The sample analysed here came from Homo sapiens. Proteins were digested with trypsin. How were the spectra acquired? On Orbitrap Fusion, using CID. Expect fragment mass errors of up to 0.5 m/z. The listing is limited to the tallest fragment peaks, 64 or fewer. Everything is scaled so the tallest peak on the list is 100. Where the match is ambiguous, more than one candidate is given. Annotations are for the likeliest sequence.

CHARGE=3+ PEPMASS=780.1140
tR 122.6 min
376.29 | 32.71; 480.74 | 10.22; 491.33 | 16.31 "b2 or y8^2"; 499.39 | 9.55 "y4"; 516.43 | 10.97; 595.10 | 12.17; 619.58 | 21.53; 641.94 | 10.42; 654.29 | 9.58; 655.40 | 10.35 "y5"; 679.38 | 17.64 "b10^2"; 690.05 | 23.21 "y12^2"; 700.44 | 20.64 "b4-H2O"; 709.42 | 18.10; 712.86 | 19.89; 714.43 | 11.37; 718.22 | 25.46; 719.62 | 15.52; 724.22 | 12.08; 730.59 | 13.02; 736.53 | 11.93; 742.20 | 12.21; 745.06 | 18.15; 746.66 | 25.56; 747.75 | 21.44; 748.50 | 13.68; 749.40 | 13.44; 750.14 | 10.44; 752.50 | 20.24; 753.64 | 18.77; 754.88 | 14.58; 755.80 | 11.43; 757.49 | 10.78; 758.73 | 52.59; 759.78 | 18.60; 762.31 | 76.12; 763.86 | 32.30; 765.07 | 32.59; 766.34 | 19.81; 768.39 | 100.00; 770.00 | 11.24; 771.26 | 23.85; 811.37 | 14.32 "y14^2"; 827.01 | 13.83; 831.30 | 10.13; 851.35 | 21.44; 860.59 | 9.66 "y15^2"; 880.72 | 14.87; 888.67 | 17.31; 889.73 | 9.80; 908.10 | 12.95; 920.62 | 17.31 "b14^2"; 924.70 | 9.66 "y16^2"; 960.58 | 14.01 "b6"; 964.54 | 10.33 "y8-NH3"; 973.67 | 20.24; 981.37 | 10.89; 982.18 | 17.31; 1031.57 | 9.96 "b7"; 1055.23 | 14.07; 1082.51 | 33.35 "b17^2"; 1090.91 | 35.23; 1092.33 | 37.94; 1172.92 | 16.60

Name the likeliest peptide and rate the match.
(+229.16)-TC(+57.02)QVLEALNVLVNRPNIR (0.99)

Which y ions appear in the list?
y4, y5, y12, y14, y15 and y16.

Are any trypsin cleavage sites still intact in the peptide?
Missed cleavages: none.